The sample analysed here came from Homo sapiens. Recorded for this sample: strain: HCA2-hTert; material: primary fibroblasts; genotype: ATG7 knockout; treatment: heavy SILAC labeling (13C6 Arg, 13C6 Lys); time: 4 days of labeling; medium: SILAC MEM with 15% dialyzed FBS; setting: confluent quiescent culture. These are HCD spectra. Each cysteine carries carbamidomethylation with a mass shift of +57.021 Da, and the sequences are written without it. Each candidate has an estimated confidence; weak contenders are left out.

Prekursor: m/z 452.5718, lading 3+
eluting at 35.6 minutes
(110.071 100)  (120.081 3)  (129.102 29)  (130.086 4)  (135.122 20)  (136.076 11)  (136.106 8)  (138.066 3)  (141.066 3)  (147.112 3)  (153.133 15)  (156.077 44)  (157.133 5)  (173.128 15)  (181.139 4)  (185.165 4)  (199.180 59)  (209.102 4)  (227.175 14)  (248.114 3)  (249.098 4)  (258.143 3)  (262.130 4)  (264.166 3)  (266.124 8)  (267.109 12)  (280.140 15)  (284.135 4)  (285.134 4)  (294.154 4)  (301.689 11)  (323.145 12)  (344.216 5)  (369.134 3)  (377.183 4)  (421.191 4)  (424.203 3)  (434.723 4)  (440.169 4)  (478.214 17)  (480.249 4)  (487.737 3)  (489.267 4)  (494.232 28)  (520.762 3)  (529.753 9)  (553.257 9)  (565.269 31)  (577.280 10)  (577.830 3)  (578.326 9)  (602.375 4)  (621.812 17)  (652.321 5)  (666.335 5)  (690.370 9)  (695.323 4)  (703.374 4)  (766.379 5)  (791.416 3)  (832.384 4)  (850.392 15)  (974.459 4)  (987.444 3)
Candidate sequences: {"LLAAHCIVGHQH": "confident"}
Formula: C59H94N20O15S
Calculated monoisotopic mass: 1354.6928 Da
Precursor error: +0.6 ppm
Bonds covered: 11 of 11
Species: Homo sapiens
Order not fixed by the main ion series: none
Matched peaks:
immonium H: 110.071
y1-H2O: 138.066
y1: 156.077
a2: 199.180
internal AH: 209.102
b2: 227.175
y2-H2O: 266.124
y2-NH3: 267.109
internal AAH: 280.140
y2: 284.135
internal VGH: 294.154
internal GHQ: 323.145
internal AHC: 369.134
y10^3+: 377.183
y3: 421.191
internal AAHC: 440.169
y4: 478.214
y8^2+: 494.232
y9^2+: 529.753
y10^2+: 565.269
y5: 577.280
y11^2+: 621.812
b6: 666.335
y6: 690.370
y7: 850.392
y8: 987.444